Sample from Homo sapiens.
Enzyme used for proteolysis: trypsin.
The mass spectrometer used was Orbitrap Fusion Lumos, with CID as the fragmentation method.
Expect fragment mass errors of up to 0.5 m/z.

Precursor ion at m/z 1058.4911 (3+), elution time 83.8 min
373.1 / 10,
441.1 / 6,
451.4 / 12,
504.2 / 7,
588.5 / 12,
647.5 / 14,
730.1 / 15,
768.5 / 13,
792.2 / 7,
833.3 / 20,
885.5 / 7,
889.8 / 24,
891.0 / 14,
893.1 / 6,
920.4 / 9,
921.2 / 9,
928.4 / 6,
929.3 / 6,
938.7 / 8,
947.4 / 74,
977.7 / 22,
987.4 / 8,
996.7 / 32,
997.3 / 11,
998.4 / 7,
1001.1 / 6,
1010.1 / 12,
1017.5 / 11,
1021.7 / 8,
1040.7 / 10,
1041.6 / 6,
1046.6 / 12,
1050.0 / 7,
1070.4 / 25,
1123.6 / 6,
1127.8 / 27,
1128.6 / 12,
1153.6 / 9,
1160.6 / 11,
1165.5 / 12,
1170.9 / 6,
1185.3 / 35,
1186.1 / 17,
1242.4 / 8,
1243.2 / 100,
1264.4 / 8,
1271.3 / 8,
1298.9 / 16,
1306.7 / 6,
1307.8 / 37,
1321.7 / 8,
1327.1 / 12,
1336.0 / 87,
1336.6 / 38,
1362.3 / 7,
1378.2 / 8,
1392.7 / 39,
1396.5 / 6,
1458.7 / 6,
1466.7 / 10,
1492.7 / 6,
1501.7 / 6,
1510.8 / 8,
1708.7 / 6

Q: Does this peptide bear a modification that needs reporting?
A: Affirmative: a TMTpro tag on K26.

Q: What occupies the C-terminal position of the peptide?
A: That is lysine (K).

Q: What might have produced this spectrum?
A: ENFLGEDDDFVDLEELSSQTGGGMHK(+304.21) - 99%

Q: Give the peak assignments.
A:
| m/z | ion |
|---|---|
| 1336.0 | y22++ |
| 947.4 | y15++ |
| 1185.3 | y19++ |
| 996.7 | y16++ |
| 1127.8 | y18++ |
| 1070.4 | y17++ |
| 889.8 | y14++ |
| 977.7 | y24+++ |
| 833.3 | y13++ or y5+ |
| 647.5 | y10++ |
| 768.5 | y12++ |
| 588.5 | y2+ |
| 451.4 | y1+ |
| 1165.5 | b10-NH3+ |
| 1017.5 | b9-H2O+ |
| 373.1 | b3-H2O+ |
| 920.4 | b8+ |
| 1264.4 | b11-NH3+ |
| 504.2 | b4+ |
| 1362.3 | b25++ |
| 1492.7 | b13-NH3+ |
| 1170.9 | b21++ |
| 1396.5 | b12+ |